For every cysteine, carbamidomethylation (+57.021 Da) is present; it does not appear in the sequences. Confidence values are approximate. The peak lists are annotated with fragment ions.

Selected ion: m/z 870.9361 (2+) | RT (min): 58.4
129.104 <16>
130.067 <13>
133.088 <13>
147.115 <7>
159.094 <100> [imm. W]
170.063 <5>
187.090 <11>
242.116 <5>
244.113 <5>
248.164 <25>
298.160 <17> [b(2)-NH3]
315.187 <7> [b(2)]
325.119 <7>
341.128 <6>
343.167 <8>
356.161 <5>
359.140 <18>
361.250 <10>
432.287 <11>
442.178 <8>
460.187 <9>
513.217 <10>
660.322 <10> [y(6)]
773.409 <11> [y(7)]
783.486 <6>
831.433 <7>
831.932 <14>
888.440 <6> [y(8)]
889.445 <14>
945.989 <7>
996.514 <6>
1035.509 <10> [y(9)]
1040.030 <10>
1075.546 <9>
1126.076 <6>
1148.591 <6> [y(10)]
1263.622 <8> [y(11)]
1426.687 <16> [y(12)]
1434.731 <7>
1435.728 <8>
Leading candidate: WKYDLFDLPMAGER
Conf.: almost certain, 99%
Formula: C81H117N19O22S | Monoisotopic mass: 1739.8341 Da | Error: +13.5 ppm | Explained intensity: 40% | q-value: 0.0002 | Source protein: Collagenase-like protease (yrrO, A0A1D2LTC6) | Position in protein: 202-215 | Stretches of unproven order: W1-K2, P9-R14

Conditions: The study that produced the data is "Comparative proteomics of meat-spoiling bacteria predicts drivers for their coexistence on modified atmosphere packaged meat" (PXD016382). Recorded for this sample: material: bacterial cells; medium: meat simulation medium; time: exponential growth phase. Proteins were subjected to digestion with trypsin. Fragment spectra were generated by HCD and measured on Q Exactive HF-X.